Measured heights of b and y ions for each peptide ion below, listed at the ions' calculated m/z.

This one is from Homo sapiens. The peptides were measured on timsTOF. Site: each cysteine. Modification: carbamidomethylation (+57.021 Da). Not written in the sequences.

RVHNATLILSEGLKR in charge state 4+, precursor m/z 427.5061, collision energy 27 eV
[208.653,22][y3^2] [289.662,74][b5^2] [393.236,31][b3] [396.727,31][b7^2] [401.743,100][y7^2]
[416.298,88][y3] [453.269,58][b8^2] [458.285,41][y8^2] [473.319,81][y4] [507.279,50][b4]
[578.316,32][b5] [602.362,60][y5] [679.363,54][b6] [689.394,36][y6] [792.448,32][b7]
[802.478,22][y7] [915.562,61][y8] [1028.646,50][y9]

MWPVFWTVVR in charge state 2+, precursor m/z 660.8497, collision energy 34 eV
[373.256,60][y3] [415.180,50][b3] [474.303,83][y4] [660.383,44][y5] [807.451,87][y6]
[906.520,44][y7] [1003.572,100][y8]

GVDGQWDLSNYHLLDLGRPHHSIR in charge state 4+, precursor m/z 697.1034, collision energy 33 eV
[272.124,63][b3] [375.235,42][y3] [457.204,32][b5] [512.294,41][y4] [536.810,52][y9^2]
[594.323,70][y10^2] [649.353,36][y5] [650.865,46][y11^2] [707.407,52][y12^2] [746.406,16][y6]
[775.937,100][y13^2] [857.468,58][y14^2] [914.490,46][y15^2] [958.006,83][y16^2] [958.427,36][b9]
[959.528,12][y8] [1014.548,52][y17^2] [1072.061,26][y18^2] [1165.101,8][y19^2]

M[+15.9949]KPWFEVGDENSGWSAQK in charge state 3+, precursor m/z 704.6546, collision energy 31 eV
[275.171,35][y2] [433.241,66][y4] [618.274,21][b10^2] [675.295,43][b11^2] [676.341,33][y6]
[706.338,26][b5] [763.373,34][y7] [835.381,100][b6] [877.416,28][y8] [991.471,28][b8]
[1178.507,16][y11]

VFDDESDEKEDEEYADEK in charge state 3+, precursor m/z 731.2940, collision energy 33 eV
[247.144,68][b2] [276.155,56][y2] [362.171,33][b3] [391.182,54][y3] [625.283,43][y5]
[628.270,43][y10^2] [692.791,43][y11^2] [754.325,23][y6] [793.821,54][y13^2] [808.300,25][b7]
[858.342,58][y14^2] [883.368,42][y7] [915.855,50][y15^2] [973.369,100][y16^2] [998.395,34][y8]
[1046.903,76][y17^2] [1127.438,24][y9]

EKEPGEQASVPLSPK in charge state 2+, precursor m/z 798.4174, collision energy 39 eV
[387.187,100][b3] [541.262,7][b5] [541.334,58][y5] [640.403,54][y6] [670.304,32][b6]
[727.435,51][y7] [798.363,48][b7] [798.472,17][y8] [869.400,34][b8] [926.531,14][y9]
[1055.500,42][b10] [1055.573,17][y10] [1112.595,18][y11] [1209.647,27][y12] [1265.637,7][b12]
[1338.690,15][y13]

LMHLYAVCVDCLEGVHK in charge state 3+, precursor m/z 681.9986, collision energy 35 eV
[284.172,42][y2] [382.191,59][b3] [495.275,52][b4] [569.304,52][y5] [658.338,64][b5]
[681.804,85][b11^2] [682.388,73][y6] [729.375,38][b6] [828.444,24][b7] [831.903,82][y14^2]
[842.419,60][y7] [957.446,33][y8] [965.952,100][y16^2] [1056.514,76][y9]

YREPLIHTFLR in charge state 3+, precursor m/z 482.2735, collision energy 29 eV
[337.193,57][y5^2] [435.271,69][y3] [449.214,28][b3] [498.803,42][y8^2] [536.319,100][y4]
[546.267,37][b4] [659.351,71][b5] [673.378,64][y5] [772.435,44][b6] [786.462,44][y6]

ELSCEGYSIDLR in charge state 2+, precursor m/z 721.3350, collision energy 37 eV
[288.203,52][y2] [330.166,6][b3] [403.230,73][y3] [516.314,50][y4] [603.346,83][y5]
[619.239,43][b5] [766.409,33][y6] [823.431,93][y7] [952.473,100][y8] [1112.504,73][y9]
[1199.536,42][y10]